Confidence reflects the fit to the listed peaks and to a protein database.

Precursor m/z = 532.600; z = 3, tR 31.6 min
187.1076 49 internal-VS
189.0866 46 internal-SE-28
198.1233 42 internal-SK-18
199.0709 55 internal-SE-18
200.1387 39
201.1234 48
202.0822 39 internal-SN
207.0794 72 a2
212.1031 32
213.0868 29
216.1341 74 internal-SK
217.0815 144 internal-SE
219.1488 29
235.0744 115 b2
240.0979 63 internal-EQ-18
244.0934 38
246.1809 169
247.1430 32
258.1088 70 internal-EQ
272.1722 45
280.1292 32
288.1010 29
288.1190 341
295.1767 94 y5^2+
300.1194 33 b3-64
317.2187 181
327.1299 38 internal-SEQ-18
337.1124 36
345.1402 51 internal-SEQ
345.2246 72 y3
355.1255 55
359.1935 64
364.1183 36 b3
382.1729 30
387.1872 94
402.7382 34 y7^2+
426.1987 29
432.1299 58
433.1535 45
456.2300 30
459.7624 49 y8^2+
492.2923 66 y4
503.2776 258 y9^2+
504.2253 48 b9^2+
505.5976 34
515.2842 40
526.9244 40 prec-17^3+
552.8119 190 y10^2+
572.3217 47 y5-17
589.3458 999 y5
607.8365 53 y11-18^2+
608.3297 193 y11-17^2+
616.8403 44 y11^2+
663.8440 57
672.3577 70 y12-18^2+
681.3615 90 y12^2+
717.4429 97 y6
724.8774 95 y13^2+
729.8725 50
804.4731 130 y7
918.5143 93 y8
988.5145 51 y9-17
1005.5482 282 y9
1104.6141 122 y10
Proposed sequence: M(+15.99)SEQVSNSKPFGLR (confidence 99%)
Explained intensity: 71% | Bonds covered: 11 of 13 | From protein: site-specific DNA-methyltransferase (adenine-specific) (CT1160, Q8KD94) | Stretches of unproven order: G12-R14

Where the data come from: Organism of origin: Chlorobaculum tepidum TLS. Sample details: material: extracellular sulfur globules; time: 20 hours post incubation. Proteins were digested with trypsin. Fragmented using HCD.